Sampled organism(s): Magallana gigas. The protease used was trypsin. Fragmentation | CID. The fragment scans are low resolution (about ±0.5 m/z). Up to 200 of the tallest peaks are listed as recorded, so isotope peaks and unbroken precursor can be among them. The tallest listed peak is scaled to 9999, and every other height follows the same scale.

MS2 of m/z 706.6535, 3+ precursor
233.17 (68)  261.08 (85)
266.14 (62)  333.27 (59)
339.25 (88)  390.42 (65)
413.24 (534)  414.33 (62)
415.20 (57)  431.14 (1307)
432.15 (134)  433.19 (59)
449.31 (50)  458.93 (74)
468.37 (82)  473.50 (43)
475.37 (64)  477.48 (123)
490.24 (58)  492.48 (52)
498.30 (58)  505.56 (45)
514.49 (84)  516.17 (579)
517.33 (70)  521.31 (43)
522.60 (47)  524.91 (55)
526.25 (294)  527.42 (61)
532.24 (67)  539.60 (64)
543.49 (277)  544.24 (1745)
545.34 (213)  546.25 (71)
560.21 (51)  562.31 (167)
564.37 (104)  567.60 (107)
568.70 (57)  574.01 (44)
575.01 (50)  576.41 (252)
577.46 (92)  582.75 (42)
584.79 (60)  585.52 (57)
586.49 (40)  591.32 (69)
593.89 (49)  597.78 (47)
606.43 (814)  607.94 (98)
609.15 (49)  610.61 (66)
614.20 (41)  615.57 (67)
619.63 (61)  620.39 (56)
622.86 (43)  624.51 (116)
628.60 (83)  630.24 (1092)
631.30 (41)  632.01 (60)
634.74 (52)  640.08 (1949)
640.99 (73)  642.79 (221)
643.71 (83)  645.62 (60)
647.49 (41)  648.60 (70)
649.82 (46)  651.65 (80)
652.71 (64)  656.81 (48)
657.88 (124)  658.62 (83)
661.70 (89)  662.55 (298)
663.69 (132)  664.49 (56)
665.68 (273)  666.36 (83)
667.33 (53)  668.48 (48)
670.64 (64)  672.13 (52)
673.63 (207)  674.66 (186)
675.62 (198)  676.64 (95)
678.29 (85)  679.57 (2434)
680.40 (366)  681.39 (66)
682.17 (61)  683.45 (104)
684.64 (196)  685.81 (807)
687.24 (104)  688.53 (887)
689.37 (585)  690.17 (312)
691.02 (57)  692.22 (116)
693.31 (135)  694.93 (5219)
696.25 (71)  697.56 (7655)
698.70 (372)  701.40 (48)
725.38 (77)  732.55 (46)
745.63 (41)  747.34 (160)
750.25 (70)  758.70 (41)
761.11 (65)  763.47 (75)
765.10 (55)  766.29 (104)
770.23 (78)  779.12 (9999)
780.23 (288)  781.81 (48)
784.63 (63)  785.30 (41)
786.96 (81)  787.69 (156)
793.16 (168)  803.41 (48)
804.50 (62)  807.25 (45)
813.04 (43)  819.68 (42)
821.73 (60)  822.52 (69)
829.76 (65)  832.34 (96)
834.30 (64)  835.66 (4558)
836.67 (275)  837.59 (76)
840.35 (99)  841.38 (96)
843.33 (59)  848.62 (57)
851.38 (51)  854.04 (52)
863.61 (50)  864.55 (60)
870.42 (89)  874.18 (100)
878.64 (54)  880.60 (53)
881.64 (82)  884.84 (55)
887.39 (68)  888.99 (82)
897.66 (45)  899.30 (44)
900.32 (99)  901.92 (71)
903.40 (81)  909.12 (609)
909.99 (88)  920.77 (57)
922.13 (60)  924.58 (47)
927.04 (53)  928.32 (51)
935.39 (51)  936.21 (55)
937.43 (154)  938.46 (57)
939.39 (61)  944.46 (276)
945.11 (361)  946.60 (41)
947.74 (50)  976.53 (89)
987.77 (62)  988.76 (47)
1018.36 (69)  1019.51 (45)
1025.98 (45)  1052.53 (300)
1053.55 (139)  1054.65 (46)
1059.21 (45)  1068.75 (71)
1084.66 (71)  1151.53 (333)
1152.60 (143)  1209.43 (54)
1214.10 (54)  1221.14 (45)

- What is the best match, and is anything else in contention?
  ETAM(+15.99)LYDPVM(+15.99)SSESNKQR
P(correct): 0.99
Competing matches: none

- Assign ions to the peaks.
  y3-H2O = 413.24; y3-H2O iso1 = 414.33; y3 or b4-H2O = 431.14; b5-H2O = 544.24; y15+++ = 606.43; y16+++ = 630.24; y11++ = 640.08; b12++ = 679.57; y12-H2O++ = 688.53; y12++ = 697.56; y13++ = 779.12; y14++ = 835.66; y16++ = 944.46

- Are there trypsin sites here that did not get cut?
  Count: 1. Location: after K16.

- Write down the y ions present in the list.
  y11, y12, y13, y14, y15 and y16.